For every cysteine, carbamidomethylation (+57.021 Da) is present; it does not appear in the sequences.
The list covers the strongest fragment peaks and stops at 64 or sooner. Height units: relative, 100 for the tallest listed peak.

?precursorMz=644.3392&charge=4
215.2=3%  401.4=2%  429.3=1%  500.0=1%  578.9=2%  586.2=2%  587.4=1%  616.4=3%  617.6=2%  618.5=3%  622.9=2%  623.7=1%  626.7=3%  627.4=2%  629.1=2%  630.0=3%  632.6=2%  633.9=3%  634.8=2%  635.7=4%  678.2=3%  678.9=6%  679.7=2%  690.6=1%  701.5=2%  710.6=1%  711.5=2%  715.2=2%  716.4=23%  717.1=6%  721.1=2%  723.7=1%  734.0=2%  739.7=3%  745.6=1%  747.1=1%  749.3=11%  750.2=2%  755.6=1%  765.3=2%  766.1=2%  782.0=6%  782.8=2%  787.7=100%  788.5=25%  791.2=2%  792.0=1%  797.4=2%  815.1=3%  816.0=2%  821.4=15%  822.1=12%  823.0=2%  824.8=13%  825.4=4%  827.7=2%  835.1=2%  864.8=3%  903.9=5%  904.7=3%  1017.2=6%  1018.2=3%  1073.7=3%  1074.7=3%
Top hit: LTDVINLYLELMSAHRGEVICK
Certainty: secure
Competing matches: none found
Modified residues: only the fixed ones; Monoisotopic mass: 2573.3346 Da; Mass error: -2.7 ppm; Share of listed intensity explained: 51%; Bond coverage: 6 of 21
Peaks accounted for:
b2	215.2
y18(3+)	716.4
y19(3+)	749.3
y20(3+)	787.7
y21(3+)	821.4
y14(2+)	822.1
y17(2+)	1017.2
y18(2+)	1073.7

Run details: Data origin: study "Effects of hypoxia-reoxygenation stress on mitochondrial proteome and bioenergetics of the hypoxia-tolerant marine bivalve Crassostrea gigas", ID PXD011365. Species sampled: Magallana gigas. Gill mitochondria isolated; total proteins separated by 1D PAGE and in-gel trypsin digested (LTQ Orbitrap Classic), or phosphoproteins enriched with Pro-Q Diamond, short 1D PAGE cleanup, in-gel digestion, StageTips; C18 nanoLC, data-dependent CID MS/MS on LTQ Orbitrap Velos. Sample conditions: material: gill mitochondria; extract: phosphoprotein-enriched mitochondrial proteins. Digestion was done with trypsin. Fragment masses are of low resolution, good to about 0.5 m/z.